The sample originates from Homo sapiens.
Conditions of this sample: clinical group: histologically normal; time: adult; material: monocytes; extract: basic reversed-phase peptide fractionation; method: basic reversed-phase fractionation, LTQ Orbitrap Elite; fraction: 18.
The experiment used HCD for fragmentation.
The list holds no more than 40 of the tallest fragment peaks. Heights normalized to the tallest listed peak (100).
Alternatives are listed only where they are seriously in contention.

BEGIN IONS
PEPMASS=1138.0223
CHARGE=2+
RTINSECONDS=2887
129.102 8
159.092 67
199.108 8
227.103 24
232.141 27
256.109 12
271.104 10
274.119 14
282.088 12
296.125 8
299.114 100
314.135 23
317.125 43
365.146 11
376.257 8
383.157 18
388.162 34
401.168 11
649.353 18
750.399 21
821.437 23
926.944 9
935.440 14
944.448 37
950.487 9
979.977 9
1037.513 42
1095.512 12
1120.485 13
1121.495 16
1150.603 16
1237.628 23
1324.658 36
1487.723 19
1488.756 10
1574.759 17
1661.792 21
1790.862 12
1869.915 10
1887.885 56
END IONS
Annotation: y3 +TKK (376.26) | y6 +GSE (649.35) | y7 +T (750.40) | y8 +A (821.44) | y9 +E (950.49) | y10 +S (1037.51) | y11 +I (1150.60) | y12 +S (1237.63) | y13 +S (1324.66) | y14 +Y (1487.72) | y15 +S (1574.76) | y16 +S (1661.79) | y18 +PE (1887.89) | y18^2 (944.45) | b2 +(carb)-SW (317.13) | b3 +A (388.16) | y1-H2O (129.10) | y18-H2O^2 (935.44) | b2-H2O (299.11) | int(PE-CO) (199.11) | int(PE) (227.10) | int(PES-H2O) (296.13) | int(PES) (314.14) | int(PESS) (401.17) | W immonium (159.09)
Candidates:
* (carb)-SWAPESSYSSISEATGSETKK	confident, 99%
Molecular formula: C96H147N25O39 | Mass error: +0.5 ppm | Intensity explained: 78% | Bond coverage: 14 of 20 | Protein match: Platelet-activating factor acetylhydrolase IB subunit beta (PAFAH1B1, P43034) | Species: Homo sapiens